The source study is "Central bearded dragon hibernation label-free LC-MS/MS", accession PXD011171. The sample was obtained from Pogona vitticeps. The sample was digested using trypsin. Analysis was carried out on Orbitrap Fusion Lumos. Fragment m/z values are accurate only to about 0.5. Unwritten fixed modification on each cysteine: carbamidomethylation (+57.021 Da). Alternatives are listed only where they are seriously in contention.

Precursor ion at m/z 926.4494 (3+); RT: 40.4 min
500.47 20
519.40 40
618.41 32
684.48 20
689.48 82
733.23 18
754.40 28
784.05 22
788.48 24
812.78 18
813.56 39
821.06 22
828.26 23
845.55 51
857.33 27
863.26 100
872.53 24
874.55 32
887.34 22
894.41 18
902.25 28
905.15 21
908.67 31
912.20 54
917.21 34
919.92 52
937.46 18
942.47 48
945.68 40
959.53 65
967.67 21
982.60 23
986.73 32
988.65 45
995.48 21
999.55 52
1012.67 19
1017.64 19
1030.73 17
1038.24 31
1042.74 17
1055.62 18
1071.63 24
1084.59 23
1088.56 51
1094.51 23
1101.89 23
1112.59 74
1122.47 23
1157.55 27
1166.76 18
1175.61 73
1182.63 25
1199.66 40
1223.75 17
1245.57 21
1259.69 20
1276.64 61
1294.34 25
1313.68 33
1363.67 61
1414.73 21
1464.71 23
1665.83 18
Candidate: QLRSQAEEGLSNTSTSENGVAVQESR
How sure: confident, 99%
Also possible: nothing close
Mods: none
Precursor error: +1.4 ppm
Intensity explained: 55%
Bonds covered: 16 of 25
Protein: Lymphocyte-specific protein 1 isoform X1 (LSP1, A0A6J0T741)
Protein's organism: Pogona vitticeps
Annotated peaks:
500.47 20 b9++
519.40 40 y4
618.41 32 y5
684.48 20 b6
689.48 82 y6
733.23 18 y14++
754.40 28 unassigned
784.05 22 unassigned
788.48 24 y7
812.78 18 unassigned
813.56 39 b7
821.06 22 unassigned
828.26 23 unassigned
845.55 51 y8 or b16++
857.33 27 unassigned
863.26 100 unassigned
872.53 24 unassigned
874.55 32 unassigned
887.34 22 unassigned
894.41 18 unassigned
902.25 28 unassigned
905.15 21 unassigned
908.67 31 unassigned
912.20 54 unassigned
917.21 34 unassigned
919.92 52 unassigned
937.46 18 unassigned
942.47 48 b8
945.68 40 unassigned
959.53 65 y9
967.67 21 unassigned
982.60 23 unassigned
986.73 32 b19-H2O++
988.65 45 unassigned
995.48 21 b19++
999.55 52 b9
1012.67 19 unassigned
1017.64 19 unassigned
1030.73 17 unassigned
1038.24 31 unassigned
1042.74 17 unassigned
1055.62 18 unassigned
1071.63 24 b21-H2O++ or y10-NH3
1084.59 23 a10
1088.56 51 y10
1094.51 23 b10-H2O
1101.89 23 unassigned
1112.59 74 b10
1122.47 23 unassigned
1157.55 27 y11-H2O
1166.76 18 unassigned
1175.61 73 y11
1182.63 25 b11-NH3
1199.66 40 b11
1223.75 17 unassigned
1245.57 21 unassigned
1259.69 20 y24-H2O++ or y12-NH3
1276.64 61 y12
1294.34 25 unassigned
1313.68 33 b12
1363.67 61 y13
1414.73 21 b13
1464.71 23 y14
1665.83 18 y16